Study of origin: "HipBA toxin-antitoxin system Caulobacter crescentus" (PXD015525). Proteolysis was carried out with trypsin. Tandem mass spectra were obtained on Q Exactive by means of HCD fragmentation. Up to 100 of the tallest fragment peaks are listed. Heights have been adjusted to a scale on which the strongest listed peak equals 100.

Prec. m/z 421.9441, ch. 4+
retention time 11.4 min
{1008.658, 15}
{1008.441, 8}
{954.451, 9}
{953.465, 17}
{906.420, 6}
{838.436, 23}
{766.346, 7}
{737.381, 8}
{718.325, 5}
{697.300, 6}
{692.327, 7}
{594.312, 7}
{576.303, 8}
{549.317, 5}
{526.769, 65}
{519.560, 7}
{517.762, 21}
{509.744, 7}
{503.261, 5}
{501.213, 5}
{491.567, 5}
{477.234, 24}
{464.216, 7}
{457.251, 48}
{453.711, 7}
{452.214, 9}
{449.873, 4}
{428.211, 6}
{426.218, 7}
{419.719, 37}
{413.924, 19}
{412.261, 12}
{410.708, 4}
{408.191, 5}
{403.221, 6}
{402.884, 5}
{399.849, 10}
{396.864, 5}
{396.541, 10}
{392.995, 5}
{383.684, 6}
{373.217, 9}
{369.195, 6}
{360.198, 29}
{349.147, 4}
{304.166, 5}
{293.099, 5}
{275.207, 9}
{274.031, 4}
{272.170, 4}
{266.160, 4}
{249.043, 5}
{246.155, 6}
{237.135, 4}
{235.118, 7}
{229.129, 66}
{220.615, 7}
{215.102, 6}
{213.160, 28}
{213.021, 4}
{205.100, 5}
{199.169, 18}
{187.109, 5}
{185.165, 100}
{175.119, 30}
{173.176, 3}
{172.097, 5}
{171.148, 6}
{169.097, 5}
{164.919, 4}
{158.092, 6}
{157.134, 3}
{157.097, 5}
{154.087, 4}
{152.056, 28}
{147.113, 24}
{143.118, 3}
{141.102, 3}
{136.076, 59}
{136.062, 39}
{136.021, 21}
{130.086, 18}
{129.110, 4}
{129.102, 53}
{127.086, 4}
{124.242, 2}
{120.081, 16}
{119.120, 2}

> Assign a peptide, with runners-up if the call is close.
KYGDGFNHGDHPNAR (secure, 99%)

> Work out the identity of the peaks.
175.119 [y_1], 246.155 [y_2], 360.198 [y_3], 457.251 [y_4], 229.129 [y_4^2], 594.312 [y_5], 766.346 [y_7], 383.684 [y_7^2], 452.214 [y_8^2], 697.300 [y_13^2], 519.560 [y_14^3], 464.216 [b_4], 158.092 [y_1-NH3], 220.615 [y_4-NH3^2], 120.081 [imm F], 136.076 [imm Y]